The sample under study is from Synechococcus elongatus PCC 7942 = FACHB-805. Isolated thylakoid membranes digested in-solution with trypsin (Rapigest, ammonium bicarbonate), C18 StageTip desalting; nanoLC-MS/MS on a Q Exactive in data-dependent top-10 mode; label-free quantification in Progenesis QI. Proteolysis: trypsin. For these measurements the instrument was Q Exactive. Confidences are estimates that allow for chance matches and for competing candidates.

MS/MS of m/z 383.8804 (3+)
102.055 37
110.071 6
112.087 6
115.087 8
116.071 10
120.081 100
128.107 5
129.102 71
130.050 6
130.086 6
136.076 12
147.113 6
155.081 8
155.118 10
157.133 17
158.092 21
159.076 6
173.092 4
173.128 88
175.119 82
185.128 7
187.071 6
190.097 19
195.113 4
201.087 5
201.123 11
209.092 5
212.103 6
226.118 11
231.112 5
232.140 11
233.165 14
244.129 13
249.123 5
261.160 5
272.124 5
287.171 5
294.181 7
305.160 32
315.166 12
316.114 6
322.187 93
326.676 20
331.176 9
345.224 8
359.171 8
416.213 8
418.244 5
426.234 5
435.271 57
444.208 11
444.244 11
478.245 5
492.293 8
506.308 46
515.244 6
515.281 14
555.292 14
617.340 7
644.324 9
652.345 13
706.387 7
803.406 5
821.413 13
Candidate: SLKDAEALFR (near certain)
Formula: C51H84N14O16; Precursor error: +0.3 ppm; Share of listed intensity explained: 70%; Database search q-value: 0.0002; Measured neutral mass: 1148.619 Da; Residues whose order the peaks leave open: S1-L2
Fragment ions:
175.119	y1 +R
322.187	y2 +F
435.271	y3 +L
506.308	y4 +A
706.387	y6 +AE
821.413	y7 +D
201.123	b2 +SL
444.244	b4 +KD
515.281	b5 +A
644.324	b6 +E
158.092	y1-NH3
305.160	y2-NH3
418.244	y3-NH3
617.340	y5-H2O
803.406	y7-H2O
426.234	b4-H2O
173.128	a2
157.133	internal AL-CO
159.076	internal DA-CO
173.092	internal AE-CO
185.128	internal AL
187.071	internal DA
201.087	internal AE
233.165	internal LF-CO
244.129	internal KD
261.160	internal LF
272.124	internal AEA
315.166	internal KDA
316.114	internal DAE
444.208	internal KDAE
102.055	imm(E)
112.087	imm(R-NH3)
120.081	imm(F)